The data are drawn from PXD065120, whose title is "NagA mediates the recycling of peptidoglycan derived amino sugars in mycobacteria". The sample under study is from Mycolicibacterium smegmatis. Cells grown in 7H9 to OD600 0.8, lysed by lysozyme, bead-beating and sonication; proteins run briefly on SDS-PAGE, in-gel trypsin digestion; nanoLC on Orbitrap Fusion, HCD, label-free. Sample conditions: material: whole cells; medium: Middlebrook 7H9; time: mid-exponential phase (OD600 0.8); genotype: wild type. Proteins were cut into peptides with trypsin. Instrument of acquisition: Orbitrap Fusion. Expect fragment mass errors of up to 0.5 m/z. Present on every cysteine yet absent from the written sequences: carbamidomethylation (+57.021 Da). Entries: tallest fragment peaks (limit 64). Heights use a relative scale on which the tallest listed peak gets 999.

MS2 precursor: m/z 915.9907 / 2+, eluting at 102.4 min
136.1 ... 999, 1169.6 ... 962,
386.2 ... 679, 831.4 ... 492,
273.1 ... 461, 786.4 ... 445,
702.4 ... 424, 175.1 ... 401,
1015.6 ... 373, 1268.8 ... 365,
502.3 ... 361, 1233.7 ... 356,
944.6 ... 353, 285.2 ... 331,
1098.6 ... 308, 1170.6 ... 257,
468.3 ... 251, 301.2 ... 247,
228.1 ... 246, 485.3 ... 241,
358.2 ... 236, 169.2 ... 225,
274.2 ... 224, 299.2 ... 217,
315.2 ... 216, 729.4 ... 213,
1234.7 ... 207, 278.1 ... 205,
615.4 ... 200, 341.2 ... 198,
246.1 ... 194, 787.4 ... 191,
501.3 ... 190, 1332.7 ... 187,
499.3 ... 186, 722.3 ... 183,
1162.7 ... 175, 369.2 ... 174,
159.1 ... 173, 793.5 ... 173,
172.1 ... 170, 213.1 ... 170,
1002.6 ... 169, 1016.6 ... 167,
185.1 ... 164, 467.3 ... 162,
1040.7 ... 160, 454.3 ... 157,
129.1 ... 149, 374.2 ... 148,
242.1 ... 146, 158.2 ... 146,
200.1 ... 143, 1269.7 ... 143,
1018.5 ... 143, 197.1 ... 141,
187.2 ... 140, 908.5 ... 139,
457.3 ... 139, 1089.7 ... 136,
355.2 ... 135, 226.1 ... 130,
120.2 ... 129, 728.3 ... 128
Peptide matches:
1) ISNALVAM[Oxidation]AIESLGAQAR (99%)
Modifications: oxidation on M8; Molecular formula: C77H135N23O26S; Theoretical neutral mass: 1829.9669 Da; Error: -0.0 ppm; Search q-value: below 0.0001; From protein: Aspartokinase (ask, I7GFK4); Protein's organism: Mycolicibacterium smegmatis; Residues the ladder does not order: I1-N3, G14-A15
Identified fragments:
386.2 → b4+
831.4 → y8+
702.4 → y7+
175.1 → y1+
1015.6 → y10+
502.3 → y5+
1233.7 → y12+
944.6 → y9+
228.1 → y2-H2O+
485.3 → y5-NH3+
358.2 → a4+
315.2 → b3+
1234.7 → y12+ 13C
615.4 → y6+
246.1 → y2+
1332.7 → y13+
499.3 → b5+
1162.7 → y11+
369.2 → b4-NH3+
1016.6 → y10+ 13C
374.2 → y3+